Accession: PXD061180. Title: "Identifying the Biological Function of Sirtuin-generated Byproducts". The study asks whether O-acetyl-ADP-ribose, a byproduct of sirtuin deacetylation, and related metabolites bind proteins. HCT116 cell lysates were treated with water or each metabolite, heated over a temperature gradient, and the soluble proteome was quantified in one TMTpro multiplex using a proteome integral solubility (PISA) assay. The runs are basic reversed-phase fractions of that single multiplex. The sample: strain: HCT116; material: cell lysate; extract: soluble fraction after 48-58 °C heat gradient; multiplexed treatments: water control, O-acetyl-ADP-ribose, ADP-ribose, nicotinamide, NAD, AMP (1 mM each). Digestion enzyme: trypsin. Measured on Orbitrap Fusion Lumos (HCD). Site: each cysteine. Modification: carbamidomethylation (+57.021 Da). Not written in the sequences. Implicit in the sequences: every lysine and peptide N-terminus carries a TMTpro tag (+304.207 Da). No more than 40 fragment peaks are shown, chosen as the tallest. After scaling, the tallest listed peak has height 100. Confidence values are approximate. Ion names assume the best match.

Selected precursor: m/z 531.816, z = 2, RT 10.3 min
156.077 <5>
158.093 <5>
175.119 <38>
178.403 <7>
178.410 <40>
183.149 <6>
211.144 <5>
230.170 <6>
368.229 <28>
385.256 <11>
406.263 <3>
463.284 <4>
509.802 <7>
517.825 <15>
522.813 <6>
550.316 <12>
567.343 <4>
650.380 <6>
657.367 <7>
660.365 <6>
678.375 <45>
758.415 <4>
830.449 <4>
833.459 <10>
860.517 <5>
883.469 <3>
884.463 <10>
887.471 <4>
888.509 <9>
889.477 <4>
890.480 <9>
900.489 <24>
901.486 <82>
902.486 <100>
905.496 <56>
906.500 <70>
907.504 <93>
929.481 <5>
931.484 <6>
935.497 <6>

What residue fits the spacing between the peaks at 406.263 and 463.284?
The gap amounts to 57.021; the matching residue is glycine (G) at residue mass 57.021.

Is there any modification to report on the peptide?
Modifications to report: none.

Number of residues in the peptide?
7 amino acid residues.

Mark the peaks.
- y1, 175.119
- y3, 385.256
- y6, 657.367
- b1, 406.263
- b2, 463.284
- b3, 550.316
- b4, 678.375
- b6, 888.509
- y1-NH3, 158.093
- y3-NH3, 368.229
- b4-H2O, 660.365
- a4, 650.380
- a6, 860.517
- precursor-H2O 2+, 522.813

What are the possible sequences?
TGSQPLR (probable, 95%)

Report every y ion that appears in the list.
y1, y3 and y6.

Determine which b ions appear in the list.
b1, b2, b3, b4 and b6.